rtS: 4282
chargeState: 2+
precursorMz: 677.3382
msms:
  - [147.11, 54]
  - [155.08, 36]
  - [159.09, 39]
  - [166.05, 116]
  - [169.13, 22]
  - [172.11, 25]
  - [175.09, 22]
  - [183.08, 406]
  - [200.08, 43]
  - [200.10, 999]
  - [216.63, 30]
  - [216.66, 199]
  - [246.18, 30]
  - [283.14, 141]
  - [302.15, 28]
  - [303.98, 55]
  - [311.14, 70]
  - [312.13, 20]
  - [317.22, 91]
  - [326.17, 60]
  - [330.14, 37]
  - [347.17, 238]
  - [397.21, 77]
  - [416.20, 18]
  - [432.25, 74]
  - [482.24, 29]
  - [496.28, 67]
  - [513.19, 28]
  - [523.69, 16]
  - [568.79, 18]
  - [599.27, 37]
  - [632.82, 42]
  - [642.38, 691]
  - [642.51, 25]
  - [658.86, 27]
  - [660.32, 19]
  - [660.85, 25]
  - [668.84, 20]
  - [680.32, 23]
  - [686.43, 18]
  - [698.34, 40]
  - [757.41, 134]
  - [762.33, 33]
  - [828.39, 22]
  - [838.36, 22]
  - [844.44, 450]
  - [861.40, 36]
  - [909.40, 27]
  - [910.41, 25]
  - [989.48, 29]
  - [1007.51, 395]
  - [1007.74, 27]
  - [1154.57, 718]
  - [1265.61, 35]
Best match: AQFYSDPLDAVK (99%)
Theoretical neutral mass: 1352.6612 Da; Precursor mass error: +0.5 ppm; Explained intensity: 81%; Protein: Succinyl-CoA:3-ketoacid-coenzyme A transferase (oxct1a, Q6AZB2); Observed mass: 1352.662 Da
Peak annotations: 147.11 = y1, 246.18 = y2, 317.22 = y3, 432.25 = y4, 642.38 = y6, 757.41 = y7, 844.44 = y8, 1007.51 = y9, 1154.57 = y10, 200.10 = b2, 347.17 = b3, 568.79 = y10-H2O++, 1265.61 = y11-NH3, 632.82 = y11-H2O++, 183.08 = b2-NH3, 330.14 = b3-NH3, 172.11 = a2, 283.14 = internal-FY-CO, 311.14 = internal-FY, 326.17 = internal-DPL, 397.21 = internal-PLDA, 496.28 = internal-PLDAV

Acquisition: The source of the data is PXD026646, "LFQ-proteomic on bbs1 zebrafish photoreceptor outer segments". Taxon: Danio rerio. Study of the role of Bbs1/BBSome in zebrafish photoreceptor outer segment protein composition. Outer segments were mechanically isolated and sucrose-gradient enriched from adult (5 month) zygotic bbs1 mutants and wild-type sibling controls (4 pooled samples each) and analysed by label-free quantitative proteomics. Sample conditions: material: photoreceptor outer segments (retina); genotype: wild type sibling; time: adult, 5 months; extract: sucrose gradient enriched outer segments. The peptides result from digestion with trypsin. The peptide ions were fragmented by HCD; the mass spectrometer was Q Exactive HF.